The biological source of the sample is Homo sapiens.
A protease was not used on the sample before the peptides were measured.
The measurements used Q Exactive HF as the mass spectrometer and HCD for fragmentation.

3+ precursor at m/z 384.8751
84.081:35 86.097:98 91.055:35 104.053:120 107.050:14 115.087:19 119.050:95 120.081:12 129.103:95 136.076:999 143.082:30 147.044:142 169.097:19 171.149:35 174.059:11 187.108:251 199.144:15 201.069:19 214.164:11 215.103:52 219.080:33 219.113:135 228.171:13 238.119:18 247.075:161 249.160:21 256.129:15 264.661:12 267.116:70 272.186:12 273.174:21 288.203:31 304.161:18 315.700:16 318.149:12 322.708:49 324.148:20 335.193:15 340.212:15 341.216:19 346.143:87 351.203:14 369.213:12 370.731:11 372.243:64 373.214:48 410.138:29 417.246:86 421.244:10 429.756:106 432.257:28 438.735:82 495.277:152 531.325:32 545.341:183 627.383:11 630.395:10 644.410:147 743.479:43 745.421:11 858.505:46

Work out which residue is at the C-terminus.
L/I, that is, leucine or isoleucine.

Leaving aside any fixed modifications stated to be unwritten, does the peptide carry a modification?
None.

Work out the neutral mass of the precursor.
It is 1151.603 Da, since (m/z − 1.00728) × 3 gives that value.

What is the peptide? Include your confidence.
#1 YMDVVKERI (almost certain)

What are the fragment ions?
{"immonium K-NH3": 84.081, "immonium L/I": 86.097, "immonium M": 104.053, "immonium Y": 136.076, "internal-VV-CO": 171.149, "internal-DV-CO": 187.108, "internal-VV": 199.144, "internal-DV": 215.103, "internal-MD-CO": 219.080, "internal-VK": 228.171, "internal-MD": 247.075, "y4-NH3++": 264.661, "a2": 267.116, "y4++": 273.174, "y2": 288.203, "y5++": 322.708, "internal-MDV": 346.143, "y6++": 372.243, "b3": 410.138, "y3": 417.246, "y7-NH3++": 421.244, "y7++": 429.756, "y8++": 495.277, "y4": 545.341, "y5-NH3": 627.383, "y5": 644.410, "y6": 743.479, "y7": 858.505}